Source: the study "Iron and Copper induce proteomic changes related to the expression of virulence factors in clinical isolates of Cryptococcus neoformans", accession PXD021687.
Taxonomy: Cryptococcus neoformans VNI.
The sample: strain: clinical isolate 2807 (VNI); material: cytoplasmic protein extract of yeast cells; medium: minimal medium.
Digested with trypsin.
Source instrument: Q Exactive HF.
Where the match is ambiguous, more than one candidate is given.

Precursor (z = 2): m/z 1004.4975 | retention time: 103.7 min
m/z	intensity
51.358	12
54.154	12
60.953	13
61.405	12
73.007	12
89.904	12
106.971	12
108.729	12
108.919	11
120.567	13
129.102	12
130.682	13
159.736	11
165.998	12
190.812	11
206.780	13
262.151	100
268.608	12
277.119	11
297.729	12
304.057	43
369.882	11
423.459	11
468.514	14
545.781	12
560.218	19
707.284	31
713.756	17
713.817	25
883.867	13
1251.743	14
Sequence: DVTDEFIKPIISGSEDSR, 0.60
Peak labels: y2 at 262.151, b5 at 560.218, b6 at 707.284